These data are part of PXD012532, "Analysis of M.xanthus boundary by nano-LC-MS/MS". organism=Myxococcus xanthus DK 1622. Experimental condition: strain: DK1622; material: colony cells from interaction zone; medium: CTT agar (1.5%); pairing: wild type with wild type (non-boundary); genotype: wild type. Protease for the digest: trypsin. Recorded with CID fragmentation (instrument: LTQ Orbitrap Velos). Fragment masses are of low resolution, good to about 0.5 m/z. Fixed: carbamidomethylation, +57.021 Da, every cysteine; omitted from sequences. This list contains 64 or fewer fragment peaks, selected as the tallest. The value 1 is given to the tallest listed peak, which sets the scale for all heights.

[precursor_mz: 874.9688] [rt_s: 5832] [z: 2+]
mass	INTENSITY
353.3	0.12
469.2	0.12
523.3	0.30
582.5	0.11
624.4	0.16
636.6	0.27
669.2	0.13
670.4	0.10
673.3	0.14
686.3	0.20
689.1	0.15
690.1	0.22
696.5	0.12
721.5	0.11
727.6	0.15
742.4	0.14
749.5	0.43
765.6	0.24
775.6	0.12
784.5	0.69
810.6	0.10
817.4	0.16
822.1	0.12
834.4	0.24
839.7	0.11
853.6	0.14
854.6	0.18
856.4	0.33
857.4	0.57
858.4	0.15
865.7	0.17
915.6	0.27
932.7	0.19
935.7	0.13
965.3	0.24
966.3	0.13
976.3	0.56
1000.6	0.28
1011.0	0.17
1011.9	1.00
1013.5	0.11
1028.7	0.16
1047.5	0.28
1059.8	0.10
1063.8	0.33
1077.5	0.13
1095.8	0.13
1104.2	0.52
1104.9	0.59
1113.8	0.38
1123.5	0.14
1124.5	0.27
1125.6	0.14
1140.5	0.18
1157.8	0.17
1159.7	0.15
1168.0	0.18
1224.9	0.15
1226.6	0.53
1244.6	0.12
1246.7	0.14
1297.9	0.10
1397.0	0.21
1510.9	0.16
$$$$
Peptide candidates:
- VLPAAALLEGQYGINGY [99%]
PTMs: none
Calculated mass: 1747.9145 Da
Share of listed intensity explained: 23%
Cleavages seen: 7 of 16
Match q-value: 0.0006
Protein: Malate dehydrogenase (mdh, Q6ZZC6)
Protein's organism: Myxococcus xanthus
Precursor neutral mass: 1747.923 Da
Specificity: one end was not made by the enzyme
What each peak is:
353.3: y3+ or a4+
523.3: y5+ or b6+
636.6: b7+
686.3: y6+
749.5: b8+
935.7: b10+
1000.6: y9+
1063.8: b11+
1113.8: y10+
1226.6: y11+
1397.0: b14+
1510.9: b15+